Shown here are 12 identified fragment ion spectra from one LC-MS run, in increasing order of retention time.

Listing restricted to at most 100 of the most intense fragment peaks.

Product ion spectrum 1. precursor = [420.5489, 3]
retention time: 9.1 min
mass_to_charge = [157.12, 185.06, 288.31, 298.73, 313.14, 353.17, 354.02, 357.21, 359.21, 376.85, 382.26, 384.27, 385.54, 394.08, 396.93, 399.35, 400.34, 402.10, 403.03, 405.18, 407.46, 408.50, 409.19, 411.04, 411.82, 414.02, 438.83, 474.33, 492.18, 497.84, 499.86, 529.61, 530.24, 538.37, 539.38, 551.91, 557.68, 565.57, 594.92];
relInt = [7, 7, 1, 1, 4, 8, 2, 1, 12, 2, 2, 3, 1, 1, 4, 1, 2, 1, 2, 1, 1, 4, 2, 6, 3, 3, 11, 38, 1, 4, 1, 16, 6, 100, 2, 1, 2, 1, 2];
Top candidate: ALQAGNESDARK - 99%
Modifications: none | Chemical formula: C50H86N18O20 | Taxon: Bacillus subtilis | Residues the ladder does not order: G5-K12
Explained peaks: [(185.06, "b2"), (313.14, "b3"), (359.21, "y10³⁺"), (384.27, "b4"), (438.83, "y8²⁺"), (474.33, "y9²⁺"), (529.61, "y10-H2O²⁺ or y10-NH3²⁺"), (538.37, "y10²⁺"), (594.92, "y11²⁺")]

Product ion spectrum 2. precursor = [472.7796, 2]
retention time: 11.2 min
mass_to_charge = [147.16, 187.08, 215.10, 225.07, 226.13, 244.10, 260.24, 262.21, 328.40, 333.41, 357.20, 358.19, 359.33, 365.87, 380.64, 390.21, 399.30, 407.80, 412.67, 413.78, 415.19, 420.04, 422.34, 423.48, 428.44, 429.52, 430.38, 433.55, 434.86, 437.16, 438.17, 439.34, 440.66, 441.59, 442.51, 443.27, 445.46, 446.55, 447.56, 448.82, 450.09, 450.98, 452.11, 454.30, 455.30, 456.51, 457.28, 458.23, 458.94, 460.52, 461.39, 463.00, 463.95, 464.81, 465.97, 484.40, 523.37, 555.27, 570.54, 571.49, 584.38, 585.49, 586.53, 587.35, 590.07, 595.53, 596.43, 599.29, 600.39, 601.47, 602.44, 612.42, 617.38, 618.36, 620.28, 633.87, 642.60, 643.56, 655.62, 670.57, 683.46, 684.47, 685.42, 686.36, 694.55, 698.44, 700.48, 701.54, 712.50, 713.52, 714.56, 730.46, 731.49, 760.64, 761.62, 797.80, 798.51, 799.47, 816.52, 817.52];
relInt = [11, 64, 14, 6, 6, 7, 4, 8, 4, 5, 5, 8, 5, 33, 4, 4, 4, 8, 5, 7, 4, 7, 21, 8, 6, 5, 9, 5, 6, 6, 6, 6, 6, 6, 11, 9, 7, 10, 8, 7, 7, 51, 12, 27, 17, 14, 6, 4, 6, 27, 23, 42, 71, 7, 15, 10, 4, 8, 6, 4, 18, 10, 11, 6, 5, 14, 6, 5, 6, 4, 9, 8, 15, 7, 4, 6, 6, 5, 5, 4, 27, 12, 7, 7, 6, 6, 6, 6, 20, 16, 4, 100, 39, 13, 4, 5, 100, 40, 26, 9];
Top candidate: TILRAGADK - 99%
Modifications: none | Chemical formula: C40H73N13O13 | Taxon: Bacillus subtilis | Residues the ladder does not order: none
Explained peaks: [(147.16, "y1"), (187.08, "a2"), (215.10, "b2"), (262.21, "y2"), (365.87, "y7²⁺"), (390.21, "y4"), (422.34, "y8²⁺"), (463.95, "p-H2O²⁺"), (484.40, "b4"), (584.38, "a6"), (600.39, "y6-NH3"), (612.42, "b6"), (617.38, "y6"), (618.36, "y6 isotope"), (683.46, "b7"), (684.47, "b7 isotope"), (730.46, "y7"), (731.49, "y7 isotope"), (798.51, "b8"), (799.47, "b8 isotope")]

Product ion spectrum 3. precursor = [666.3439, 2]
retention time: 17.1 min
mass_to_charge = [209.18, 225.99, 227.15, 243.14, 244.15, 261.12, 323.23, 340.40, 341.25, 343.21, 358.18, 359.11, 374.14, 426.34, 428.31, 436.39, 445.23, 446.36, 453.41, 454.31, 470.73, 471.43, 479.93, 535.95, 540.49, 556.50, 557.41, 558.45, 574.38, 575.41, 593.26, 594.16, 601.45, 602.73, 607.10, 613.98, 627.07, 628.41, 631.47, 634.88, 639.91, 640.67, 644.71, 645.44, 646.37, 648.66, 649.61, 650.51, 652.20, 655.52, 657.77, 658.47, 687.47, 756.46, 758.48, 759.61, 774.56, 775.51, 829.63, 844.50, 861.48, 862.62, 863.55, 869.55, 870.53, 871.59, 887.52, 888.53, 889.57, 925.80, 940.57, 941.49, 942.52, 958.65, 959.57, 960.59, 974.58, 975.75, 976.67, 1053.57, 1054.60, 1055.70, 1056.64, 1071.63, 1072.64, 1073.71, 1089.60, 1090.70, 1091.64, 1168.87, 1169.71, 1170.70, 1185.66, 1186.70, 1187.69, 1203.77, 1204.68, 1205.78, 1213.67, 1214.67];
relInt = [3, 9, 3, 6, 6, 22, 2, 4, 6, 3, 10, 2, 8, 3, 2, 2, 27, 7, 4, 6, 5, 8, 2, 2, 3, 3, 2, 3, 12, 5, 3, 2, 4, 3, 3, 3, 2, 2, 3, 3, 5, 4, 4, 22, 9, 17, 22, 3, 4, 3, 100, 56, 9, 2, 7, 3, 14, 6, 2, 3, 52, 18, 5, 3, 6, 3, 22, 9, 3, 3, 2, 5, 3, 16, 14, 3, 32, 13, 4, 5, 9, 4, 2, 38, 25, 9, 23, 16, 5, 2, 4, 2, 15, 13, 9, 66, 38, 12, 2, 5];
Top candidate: KNDLSEAEAINK - 99%
Modifications: none | Chemical formula: C55H94N16O22 | Taxon: Bacillus subtilis | Residues the ladder does not order: none
Explained peaks: [(261.12, "y2"), (341.25, "b3-NH3"), (358.18, "b3"), (359.11, "b3 isotope"), (428.31, "y4-NH3"), (445.23, "y4"), (446.36, "y4 isotope"), (453.41, "b4-H2O"), (454.31, "b4-NH3"), (471.43, "b4"), (558.45, "b5"), (574.38, "y5"), (575.41, "y5 isotope"), (628.41, "y6-NH3"), (645.44, "y6"), (646.37, "y6 isotope"), (657.77, "p-H2O²⁺"), (687.47, "b6"), (756.46, "y7-H2O"), (758.48, "b7"), (759.61, "b7 isotope"), (774.56, "y7"), (775.51, "y7 isotope"), (844.50, "y8-NH3"), (861.48, "y8"), (862.62, "y8 isotope"), (869.55, "b8-H2O"), (870.53, "b8-NH3"), (871.59, "b8-NH3 isotope"), (887.52, "b8"), (888.53, "b8 isotope"), (940.57, "b9-H2O"), (941.49, "b9-NH3"), (942.52, "b9-NH3 isotope"), (958.65, "b9"), (974.58, "y9"), (975.75, "y9 isotope"), (1053.57, "b10-H2O"), (1054.60, "b10-NH3"), (1055.70, "b10-NH3 isotope"), (1071.63, "b10"), (1089.60, "y10"), (1090.70, "y10 isotope"), (1185.66, "b11"), (1186.70, "b11 isotope"), (1203.77, "y11"), (1204.68, "y11 isotope")]

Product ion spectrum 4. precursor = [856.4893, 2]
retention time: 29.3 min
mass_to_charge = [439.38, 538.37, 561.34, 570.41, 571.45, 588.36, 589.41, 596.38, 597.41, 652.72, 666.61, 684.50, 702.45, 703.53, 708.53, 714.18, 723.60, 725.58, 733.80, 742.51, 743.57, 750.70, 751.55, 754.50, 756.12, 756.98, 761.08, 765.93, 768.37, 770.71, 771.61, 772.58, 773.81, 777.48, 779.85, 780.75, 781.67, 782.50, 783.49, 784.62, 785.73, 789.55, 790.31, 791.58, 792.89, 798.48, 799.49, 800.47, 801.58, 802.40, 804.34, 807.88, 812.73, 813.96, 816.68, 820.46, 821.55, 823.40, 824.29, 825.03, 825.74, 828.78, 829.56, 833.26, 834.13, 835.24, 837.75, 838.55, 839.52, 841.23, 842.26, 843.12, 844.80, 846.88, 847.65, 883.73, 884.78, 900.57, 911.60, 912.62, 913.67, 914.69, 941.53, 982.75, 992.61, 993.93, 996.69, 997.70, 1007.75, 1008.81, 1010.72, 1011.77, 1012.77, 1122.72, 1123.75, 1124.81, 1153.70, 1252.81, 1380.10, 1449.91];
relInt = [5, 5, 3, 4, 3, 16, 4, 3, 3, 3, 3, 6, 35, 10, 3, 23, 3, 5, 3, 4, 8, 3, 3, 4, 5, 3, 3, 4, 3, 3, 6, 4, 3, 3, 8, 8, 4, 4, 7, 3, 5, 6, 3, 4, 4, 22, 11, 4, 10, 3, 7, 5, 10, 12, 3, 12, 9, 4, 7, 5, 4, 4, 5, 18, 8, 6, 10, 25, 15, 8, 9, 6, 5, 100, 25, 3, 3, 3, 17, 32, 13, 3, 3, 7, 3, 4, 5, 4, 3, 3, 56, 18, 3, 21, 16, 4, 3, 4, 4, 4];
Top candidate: VADSVRAIVVPGSQSVK - 99%
Modifications: none | Chemical formula: C74H130N22O24 | Taxon: Bacillus subtilis | Residues the ladder does not order: V1-D3, S4-I8, P11-K17
Explained peaks: [(588.36, "y6-NH3"), (589.41, "y6-NH3 isotope"), (684.50, "y7-H2O"), (702.45, "y7"), (703.53, "y7 isotope"), (714.18, "y14²⁺"), (801.58, "y8"), (802.40, "y8 isotope"), (900.57, "y9"), (911.60, "b9"), (982.75, "a10"), (992.61, "b10-H2O"), (996.69, "y10-NH3"), (997.70, "y10-NH3 isotope"), (1010.72, "b10"), (1011.77, "b10 isotope"), (1449.91, "b15-NH3")]

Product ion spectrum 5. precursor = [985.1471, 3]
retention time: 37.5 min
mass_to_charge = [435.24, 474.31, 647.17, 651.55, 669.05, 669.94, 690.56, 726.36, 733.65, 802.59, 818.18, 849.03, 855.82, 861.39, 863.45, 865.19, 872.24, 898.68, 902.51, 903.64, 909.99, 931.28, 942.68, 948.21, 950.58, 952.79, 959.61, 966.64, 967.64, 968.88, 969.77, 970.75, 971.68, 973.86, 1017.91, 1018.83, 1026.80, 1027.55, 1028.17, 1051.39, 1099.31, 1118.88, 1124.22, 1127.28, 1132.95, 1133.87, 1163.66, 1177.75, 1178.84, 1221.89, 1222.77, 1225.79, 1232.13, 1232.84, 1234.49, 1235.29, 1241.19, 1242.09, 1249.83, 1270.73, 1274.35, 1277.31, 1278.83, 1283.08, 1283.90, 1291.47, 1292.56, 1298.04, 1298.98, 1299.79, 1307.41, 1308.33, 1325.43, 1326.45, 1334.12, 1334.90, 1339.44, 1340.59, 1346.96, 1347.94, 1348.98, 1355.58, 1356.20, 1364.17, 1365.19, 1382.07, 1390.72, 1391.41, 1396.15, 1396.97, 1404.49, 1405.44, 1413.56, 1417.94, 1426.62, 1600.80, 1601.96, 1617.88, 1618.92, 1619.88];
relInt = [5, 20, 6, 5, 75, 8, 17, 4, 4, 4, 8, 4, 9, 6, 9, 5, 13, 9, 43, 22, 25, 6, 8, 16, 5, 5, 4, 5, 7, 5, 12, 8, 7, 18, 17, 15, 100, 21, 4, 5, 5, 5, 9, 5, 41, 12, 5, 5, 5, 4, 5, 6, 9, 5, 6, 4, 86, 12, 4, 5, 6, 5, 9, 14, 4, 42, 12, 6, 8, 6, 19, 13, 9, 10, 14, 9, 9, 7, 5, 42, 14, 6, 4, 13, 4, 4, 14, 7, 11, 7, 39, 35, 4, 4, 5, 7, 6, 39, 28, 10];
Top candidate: LNIGNNNLSNYERDYRDPDTDTLLK - 98%
Modifications: none | Chemical formula: C125H197N37O46 | Taxon: Bacillus subtilis | Residues the ladder does not order: L1-I3, N6-L8, S9-N10, Y11-R13, Y15-D17, P18-D19, T20-D21
Explained peaks: [(474.31, "y4"), (669.05, "y11²⁺"), (690.56, "y6"), (726.36, "y12²⁺"), (902.51, "y8"), (903.64, "y8 isotope"), (950.58, "y15²⁺"), (1026.80, "b17²⁺"), (1051.39, "y17²⁺"), (1132.95, "b19²⁺"), (1221.89, "y20²⁺"), (1278.83, "y21²⁺"), (1291.47, "b22²⁺"), (1307.41, "y22²⁺"), (1347.94, "b23²⁺"), (1404.49, "b24²⁺"), (1617.88, "b14"), (1618.92, "b14 isotope")]

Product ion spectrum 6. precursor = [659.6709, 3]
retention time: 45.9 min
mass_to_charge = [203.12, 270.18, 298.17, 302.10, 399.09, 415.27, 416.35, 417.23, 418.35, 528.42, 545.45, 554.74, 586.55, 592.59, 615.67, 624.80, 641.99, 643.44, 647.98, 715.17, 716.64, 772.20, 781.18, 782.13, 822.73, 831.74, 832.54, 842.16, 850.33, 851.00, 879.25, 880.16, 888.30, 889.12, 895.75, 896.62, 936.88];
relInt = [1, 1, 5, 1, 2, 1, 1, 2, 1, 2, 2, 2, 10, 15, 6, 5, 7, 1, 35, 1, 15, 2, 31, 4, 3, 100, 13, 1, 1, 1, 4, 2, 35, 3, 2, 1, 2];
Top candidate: DSLTEDEELTVLSRELK - 90%
Modifications: none | Chemical formula: C83H141N21O34 | Taxon: Bacillus subtilis | Residues the ladder does not order: D1-S2, D6-S13, R14-K17
Explained peaks: [(298.17, "b3-H2O"), (399.09, "b4-H2O"), (545.45, "y4"), (592.59, "y15³⁺"), (716.64, "y12²⁺"), (781.18, "y13²⁺"), (831.74, "y14²⁺"), (888.30, "y15²⁺")]

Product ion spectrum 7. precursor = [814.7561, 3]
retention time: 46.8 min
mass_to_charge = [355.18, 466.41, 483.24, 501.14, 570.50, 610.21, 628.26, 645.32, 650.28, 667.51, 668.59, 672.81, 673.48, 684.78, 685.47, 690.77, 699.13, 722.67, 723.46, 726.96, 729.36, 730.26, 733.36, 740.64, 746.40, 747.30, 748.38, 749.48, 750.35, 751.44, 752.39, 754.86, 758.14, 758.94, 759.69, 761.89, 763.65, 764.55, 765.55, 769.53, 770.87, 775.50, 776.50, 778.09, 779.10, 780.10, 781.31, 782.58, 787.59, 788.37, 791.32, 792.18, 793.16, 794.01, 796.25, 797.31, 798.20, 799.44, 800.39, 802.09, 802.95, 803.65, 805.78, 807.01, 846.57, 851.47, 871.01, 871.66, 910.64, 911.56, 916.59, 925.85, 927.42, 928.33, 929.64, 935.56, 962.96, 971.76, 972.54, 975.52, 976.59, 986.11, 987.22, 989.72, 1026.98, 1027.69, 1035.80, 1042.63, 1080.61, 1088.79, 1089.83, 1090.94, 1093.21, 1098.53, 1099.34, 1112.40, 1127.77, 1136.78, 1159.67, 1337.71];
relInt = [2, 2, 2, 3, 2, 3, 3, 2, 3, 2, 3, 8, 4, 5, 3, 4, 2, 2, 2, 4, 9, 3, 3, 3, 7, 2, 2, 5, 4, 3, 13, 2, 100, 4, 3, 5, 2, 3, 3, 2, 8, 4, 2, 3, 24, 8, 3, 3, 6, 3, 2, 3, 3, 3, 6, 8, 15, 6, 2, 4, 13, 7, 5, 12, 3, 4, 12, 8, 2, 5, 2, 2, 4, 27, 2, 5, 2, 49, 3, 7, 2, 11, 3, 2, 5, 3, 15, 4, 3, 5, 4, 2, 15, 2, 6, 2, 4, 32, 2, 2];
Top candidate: GISDQSNLLGLNAAIEAARAGESGK - 99%
Modifications: none | Chemical formula: C101H172N32O38 | Taxon: Bacillus subtilis | Residues the ladder does not order: G1-I2, S6-N7, G10-L11, N12-A13, A14-I15, A18-K25
Explained peaks: [(501.14, "b5"), (672.81, "y14²⁺"), (729.36, "y15²⁺ or y22³⁺"), (752.39, "y23-H2O³⁺ or y23-NH3³⁺"), (758.14, "y16²⁺"), (775.50, "y8"), (846.57, "y9"), (871.01, "y18²⁺"), (928.33, "b9 or y19²⁺"), (971.76, "y20²⁺"), (975.52, "y10"), (976.59, "y10 isotope"), (1035.80, "y21²⁺"), (1093.21, "y22²⁺"), (1098.53, "b11"), (1136.78, "y23²⁺"), (1159.67, "y12")]

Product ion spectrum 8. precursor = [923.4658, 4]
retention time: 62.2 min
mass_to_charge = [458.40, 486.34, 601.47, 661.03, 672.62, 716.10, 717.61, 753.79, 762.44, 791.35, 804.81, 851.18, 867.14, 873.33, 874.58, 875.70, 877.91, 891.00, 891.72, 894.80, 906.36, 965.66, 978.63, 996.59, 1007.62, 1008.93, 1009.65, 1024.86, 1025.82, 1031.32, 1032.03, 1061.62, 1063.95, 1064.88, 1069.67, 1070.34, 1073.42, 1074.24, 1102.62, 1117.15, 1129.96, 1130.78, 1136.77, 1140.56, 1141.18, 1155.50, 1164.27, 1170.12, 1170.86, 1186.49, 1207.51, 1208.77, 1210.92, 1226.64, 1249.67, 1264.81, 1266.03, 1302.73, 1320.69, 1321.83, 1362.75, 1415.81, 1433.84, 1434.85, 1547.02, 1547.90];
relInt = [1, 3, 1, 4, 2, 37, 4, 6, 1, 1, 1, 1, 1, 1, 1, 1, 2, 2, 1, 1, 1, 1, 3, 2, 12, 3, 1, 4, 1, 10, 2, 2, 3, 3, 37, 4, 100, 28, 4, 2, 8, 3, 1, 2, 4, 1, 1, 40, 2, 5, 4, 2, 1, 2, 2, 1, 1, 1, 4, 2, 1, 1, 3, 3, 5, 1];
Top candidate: AISDVDASDFDALLIPGGFSPDLLRADDRPGEFAK - 90%
Modifications: none | Chemical formula: C164H252N42O55 | Taxon: Bacillus subtilis | Residues the ladder does not order: A1-V5, S8-L13, G17-K35
Explained peaks: [(486.34, "b5"), (716.10, "y20³⁺"), (753.79, "y21³⁺"), (1007.62, "y28³⁺"), (1024.86, "y19²⁺"), (1031.32, "y29³⁺"), (1069.67, "y30³⁺"), (1073.42, "y20²⁺"), (1129.96, "y21²⁺"), (1186.49, "y22²⁺"), (1320.69, "b13"), (1321.83, "b13 isotope"), (1433.84, "b14"), (1434.85, "b14 isotope"), (1547.02, "b15"), (1547.90, "b15 isotope")]

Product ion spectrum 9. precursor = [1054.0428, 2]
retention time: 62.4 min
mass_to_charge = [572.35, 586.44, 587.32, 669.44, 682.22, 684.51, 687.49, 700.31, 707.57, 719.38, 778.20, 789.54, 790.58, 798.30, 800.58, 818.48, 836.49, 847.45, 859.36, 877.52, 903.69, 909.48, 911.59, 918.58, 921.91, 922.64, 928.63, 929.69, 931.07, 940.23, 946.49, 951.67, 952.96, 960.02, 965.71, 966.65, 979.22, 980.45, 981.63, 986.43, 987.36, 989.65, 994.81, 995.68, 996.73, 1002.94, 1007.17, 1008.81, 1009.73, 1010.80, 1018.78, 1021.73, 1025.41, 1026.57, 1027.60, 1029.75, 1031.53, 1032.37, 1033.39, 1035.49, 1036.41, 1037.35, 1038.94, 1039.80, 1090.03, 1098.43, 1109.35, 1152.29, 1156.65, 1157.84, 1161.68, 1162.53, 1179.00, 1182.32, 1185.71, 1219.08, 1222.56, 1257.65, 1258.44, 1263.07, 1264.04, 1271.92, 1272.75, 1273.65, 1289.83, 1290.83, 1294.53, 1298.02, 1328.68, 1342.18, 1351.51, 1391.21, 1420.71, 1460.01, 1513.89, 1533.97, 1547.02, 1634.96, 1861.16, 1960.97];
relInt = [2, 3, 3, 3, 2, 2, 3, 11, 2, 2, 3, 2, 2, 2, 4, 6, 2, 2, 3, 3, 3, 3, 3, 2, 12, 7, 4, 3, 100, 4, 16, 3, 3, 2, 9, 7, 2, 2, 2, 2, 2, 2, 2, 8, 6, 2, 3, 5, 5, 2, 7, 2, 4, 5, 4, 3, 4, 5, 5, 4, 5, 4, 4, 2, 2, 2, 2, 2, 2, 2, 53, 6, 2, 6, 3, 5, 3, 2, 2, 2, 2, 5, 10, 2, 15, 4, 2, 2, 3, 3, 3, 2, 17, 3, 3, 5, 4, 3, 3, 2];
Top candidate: FVPETLMQPLDEIQTAFK - 99%
Modifications: none | Chemical formula: C97H151N21O29S | Taxon: Bacillus subtilis | Residues the ladder does not order: F1-V2, P3-E4, P9-L10, Q14-F17
Explained peaks: [(669.44, "b6-H2O"), (687.49, "b6"), (707.57, "y6"), (790.58, "a7"), (800.58, "b7-H2O"), (836.49, "y7"), (918.58, "a8"), (921.91, "y16-H2O²⁺"), (928.63, "b8-H2O"), (931.07, "y16²⁺"), (946.49, "b8"), (951.67, "y8"), (1026.57, "b9-NH3"), (1027.60, "b9-NH3 isotope"), (1156.65, "b10"), (1161.68, "y10"), (1162.53, "y10 isotope"), (1272.75, "y11-NH3"), (1273.65, "y11-NH3 isotope"), (1289.83, "y11"), (1290.83, "y11 isotope"), (1420.71, "y12"), (1513.89, "b13"), (1533.97, "y13"), (1634.96, "y14"), (1960.97, "b17")]

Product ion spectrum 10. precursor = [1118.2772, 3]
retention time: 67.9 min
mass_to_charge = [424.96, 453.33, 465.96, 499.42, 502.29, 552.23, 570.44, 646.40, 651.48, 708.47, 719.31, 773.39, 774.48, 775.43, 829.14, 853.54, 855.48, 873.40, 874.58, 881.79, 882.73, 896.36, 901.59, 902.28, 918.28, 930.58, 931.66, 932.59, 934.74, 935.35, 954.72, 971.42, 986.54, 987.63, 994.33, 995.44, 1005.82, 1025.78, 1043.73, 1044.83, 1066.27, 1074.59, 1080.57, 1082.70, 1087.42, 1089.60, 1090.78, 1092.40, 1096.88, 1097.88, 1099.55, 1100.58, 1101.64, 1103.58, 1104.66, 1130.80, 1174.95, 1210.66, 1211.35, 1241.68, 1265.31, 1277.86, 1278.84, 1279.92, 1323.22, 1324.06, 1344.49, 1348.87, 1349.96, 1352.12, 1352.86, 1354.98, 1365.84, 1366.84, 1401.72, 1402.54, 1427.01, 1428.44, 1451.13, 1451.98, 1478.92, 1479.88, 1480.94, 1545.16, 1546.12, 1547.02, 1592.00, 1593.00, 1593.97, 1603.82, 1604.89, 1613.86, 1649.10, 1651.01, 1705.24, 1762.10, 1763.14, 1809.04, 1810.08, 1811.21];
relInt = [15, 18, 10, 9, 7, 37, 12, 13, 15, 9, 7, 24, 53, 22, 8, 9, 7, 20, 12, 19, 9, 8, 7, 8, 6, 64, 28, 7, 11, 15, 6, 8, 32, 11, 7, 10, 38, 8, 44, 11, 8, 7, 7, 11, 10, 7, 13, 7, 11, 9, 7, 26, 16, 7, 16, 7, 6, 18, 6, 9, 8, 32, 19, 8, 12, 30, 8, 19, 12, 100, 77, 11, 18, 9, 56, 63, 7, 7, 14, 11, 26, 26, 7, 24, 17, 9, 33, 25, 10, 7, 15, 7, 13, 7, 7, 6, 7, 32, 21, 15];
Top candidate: [-17.0265]-QIDLVVGPEARGFIIGC[+57.0215]PVAYALGVGFAPVRK - 99%
Modifications: cyclisation to pyroglutamate on the N-terminus and carbamidomethylation on C17 | Chemical formula: C156H246N40O40S | Taxon: Bacillus subtilis | Residues the ladder does not order: Q1-L4, P8-E9, G12-F13, P18-V19, Y21-A22, G24-V25, G26-F27, P29-R31
Explained peaks: [(453.33, "b4"), (465.96, "y9²⁺"), (499.42, "y4"), (552.23, "b5"), (570.44, "y5"), (651.48, "b6"), (708.47, "b7"), (774.48, "y7"), (775.43, "y7 isotope"), (873.40, "y8 or y17-NH3²⁺"), (881.79, "y17²⁺"), (930.58, "y9"), (931.66, "y9 isotope"), (934.74, "b9 or y27³⁺"), (1025.78, "y10-H2O"), (1043.73, "y10"), (1044.83, "y10 isotope"), (1096.88, "y21²⁺"), (1174.95, "y22²⁺"), (1210.66, "y23²⁺"), (1277.86, "y12"), (1278.84, "y12 isotope"), (1323.22, "y25²⁺"), (1348.87, "y13"), (1349.96, "y13 isotope"), (1352.12, "y26²⁺"), (1365.84, "b13"), (1366.84, "b13 isotope"), (1401.72, "y27²⁺"), (1451.13, "y28²⁺"), (1478.92, "b14"), (1479.88, "b14 isotope"), (1545.16, "y15"), (1546.12, "y15 isotope"), (1592.00, "b15"), (1593.00, "b15 isotope"), (1603.82, "b31²⁺"), (1649.10, "b16"), (1705.24, "y16"), (1762.10, "y17"), (1763.14, "y17 isotope"), (1809.04, "b17"), (1810.08, "b17 isotope")]

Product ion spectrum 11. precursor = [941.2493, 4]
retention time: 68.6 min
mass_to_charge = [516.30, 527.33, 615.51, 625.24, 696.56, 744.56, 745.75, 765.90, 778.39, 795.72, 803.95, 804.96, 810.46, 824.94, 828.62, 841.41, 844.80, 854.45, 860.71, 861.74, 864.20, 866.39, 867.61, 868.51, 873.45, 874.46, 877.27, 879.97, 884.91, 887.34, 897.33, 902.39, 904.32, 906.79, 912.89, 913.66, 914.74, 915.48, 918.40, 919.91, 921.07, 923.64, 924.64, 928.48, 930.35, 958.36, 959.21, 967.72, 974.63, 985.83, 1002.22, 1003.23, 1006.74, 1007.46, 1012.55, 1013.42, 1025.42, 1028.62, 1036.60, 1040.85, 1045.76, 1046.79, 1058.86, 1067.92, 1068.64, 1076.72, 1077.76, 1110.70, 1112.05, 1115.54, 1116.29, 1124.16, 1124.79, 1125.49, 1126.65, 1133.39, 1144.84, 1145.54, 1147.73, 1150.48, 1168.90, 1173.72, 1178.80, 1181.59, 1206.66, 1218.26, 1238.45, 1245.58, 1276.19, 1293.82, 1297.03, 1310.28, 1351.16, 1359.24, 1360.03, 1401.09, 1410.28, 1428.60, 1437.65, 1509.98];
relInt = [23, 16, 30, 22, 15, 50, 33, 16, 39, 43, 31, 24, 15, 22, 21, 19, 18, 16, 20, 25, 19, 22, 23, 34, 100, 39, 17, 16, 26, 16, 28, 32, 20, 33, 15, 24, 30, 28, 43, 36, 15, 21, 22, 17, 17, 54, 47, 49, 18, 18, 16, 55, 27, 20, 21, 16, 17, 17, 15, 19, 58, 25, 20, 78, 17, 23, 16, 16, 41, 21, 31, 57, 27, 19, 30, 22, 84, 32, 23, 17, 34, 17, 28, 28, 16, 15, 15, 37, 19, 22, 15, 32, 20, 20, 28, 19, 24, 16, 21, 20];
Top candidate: LNGGAMRVPTPNVSLVDLVAELNQEVTAEEVNAALK - 90%
Modifications: none | Chemical formula: C162H273N45O55S | Taxon: Bacillus subtilis | Residues the ladder does not order: L1-D17, T27-A28, N32-K36
Explained peaks: [(516.30, "y5"), (527.33, "b6-NH3"), (615.51, "y6"), (744.56, "y7"), (861.74, "b17²⁺"), (873.45, "y8"), (874.46, "y8 isotope"), (918.40, "b18²⁺"), (967.72, "b19²⁺"), (1003.23, "b20²⁺"), (1028.62, "y10-NH3"), (1045.76, "y10"), (1046.79, "y10 isotope"), (1067.92, "b21²⁺"), (1076.72, "b11-H2O"), (1077.76, "b11-H2O isotope"), (1124.16, "b22²⁺"), (1144.84, "y11"), (1181.59, "b23²⁺"), (1245.58, "b24²⁺"), (1509.98, "b29²⁺")]

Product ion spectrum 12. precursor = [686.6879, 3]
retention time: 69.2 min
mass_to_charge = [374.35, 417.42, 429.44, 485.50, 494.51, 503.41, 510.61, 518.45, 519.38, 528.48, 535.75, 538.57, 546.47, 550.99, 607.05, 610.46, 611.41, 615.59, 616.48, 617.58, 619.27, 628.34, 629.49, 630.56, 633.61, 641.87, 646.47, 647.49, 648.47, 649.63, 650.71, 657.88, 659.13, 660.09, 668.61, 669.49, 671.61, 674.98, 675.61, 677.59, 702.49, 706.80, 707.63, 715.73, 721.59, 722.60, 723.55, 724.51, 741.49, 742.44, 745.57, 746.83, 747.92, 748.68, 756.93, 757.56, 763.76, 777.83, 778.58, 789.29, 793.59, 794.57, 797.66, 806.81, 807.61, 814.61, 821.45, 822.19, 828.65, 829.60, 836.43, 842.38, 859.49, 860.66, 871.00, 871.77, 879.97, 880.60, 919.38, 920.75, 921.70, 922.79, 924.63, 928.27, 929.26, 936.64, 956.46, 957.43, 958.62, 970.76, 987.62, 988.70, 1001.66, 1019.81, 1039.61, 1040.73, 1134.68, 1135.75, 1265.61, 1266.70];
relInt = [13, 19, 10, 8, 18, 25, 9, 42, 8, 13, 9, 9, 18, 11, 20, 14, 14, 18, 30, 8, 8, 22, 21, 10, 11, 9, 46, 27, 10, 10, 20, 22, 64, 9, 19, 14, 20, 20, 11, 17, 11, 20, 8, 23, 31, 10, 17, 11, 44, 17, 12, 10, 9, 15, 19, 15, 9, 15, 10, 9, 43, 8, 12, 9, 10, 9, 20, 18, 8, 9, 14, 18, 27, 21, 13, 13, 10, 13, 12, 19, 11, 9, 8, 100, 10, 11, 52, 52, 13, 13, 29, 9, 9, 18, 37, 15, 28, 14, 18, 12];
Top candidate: VSLFVTC[+57.0215]LVDMFQTNVGK - 99%
Modifications: carbamidomethylation on C7 | Chemical formula: C92H148N22O27S2 | Taxon: Bacillus subtilis | Residues the ladder does not order: V1-S2, L3-V5, T6-V9, N15-V16
Explained peaks: [(417.42, "y4"), (510.61, "b9²⁺"), (518.45, "y5"), (519.38, "y5 isotope"), (546.47, "b5"), (633.61, "b11²⁺"), (646.47, "y6"), (756.93, "y13²⁺"), (793.59, "y7"), (794.57, "y7 isotope"), (924.63, "y8"), (928.27, "b16²⁺"), (936.64, "y16²⁺"), (956.46, "b17²⁺"), (1039.61, "y9"), (1040.73, "y9 isotope"), (1134.68, "b10"), (1135.75, "b10 isotope")]

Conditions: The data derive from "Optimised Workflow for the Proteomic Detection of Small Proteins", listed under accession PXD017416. Derived from Bacillus subtilis subsp. subtilis str. 168. Experimental condition: strain: 168 trp+; material: cells (intracellular proteins); extract: Lys-C digest; method: LTQ Orbitrap Elite, CID. These are CID spectra. Expect fragment mass errors of up to 0.5 m/z.